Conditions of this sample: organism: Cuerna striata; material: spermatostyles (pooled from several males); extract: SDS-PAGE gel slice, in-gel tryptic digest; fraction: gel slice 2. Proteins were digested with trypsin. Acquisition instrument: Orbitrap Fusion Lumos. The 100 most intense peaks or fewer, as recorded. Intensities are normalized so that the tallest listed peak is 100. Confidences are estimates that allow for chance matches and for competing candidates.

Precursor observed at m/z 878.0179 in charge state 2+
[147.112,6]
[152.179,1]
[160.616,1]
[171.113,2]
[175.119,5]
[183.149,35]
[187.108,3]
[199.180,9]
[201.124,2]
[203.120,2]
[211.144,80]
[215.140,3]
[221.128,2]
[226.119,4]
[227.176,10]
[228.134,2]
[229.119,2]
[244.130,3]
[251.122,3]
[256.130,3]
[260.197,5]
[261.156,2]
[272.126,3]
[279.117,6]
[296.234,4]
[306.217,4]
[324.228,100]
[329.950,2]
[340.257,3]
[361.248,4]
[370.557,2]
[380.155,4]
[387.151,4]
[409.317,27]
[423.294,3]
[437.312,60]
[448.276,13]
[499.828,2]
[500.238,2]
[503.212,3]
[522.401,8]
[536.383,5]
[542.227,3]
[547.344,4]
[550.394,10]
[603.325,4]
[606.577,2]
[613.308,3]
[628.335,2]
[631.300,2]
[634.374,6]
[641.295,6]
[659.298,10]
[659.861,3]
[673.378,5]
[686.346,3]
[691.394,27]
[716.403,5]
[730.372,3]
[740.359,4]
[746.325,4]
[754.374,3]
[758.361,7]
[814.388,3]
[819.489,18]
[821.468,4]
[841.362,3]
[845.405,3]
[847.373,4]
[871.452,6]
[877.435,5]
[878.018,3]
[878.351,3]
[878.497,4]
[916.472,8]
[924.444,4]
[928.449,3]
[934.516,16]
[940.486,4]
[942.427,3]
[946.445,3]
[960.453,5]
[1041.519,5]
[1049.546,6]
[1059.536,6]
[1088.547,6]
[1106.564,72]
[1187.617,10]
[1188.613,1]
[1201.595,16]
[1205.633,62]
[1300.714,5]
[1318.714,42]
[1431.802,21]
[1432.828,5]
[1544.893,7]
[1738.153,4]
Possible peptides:
#1 LPIIIVGDDKGSVSTLK: 0.99
Modified residues: none
Calculated mass: 1754.0190 Da
Precursor mass error: +1.3 ppm
Intensity explained: 77%
Bond coverage: 16 of 16
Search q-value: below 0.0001
Source protein: Uncharacterized protein (g.24733, A0A1B6GIP3)
Position in protein: 655-671
Neutral mass: 1754.021 Da
Residues whose order the peaks leave open: none
Peaks accounted for: 147.11 -> y1 | 183.15 -> a2 | 187.11 -> int SV | 199.18 -> int II-CO | 211.14 -> b2 | 215.14 -> int TL | 227.18 -> int II | 244.13 -> int DK | 260.20 -> y2 | 296.23 -> a3 | 306.22 -> b3-H2O | 324.23 -> b3 | 340.26 -> int III | 361.25 -> y3 | 387.15 -> int VGDD | 409.32 -> a4 | 437.31 -> b4 | 448.28 -> y4 | 522.40 -> a5 | 547.34 -> y5 | 550.39 -> b5 | 603.33 -> y12²⁺ | 634.37 -> y6 | 659.86 -> y13²⁺ | 673.38 -> y7-H2O | 691.39 -> y7 | 716.40 -> y14²⁺ | 819.49 -> y8 | 821.47 -> y16²⁺ | 878.02 -> parent²⁺ | 934.52 -> y9 | 1049.55 -> y10 | 1088.55 -> y11-H2O | 1106.56 -> y11 | 1187.62 -> y12-H2O | 1188.61 -> y12-H2O 13C | 1205.63 -> y12 | 1300.71 -> y13-H2O | 1318.71 -> y13 | 1431.80 -> y14 | 1544.89 -> y15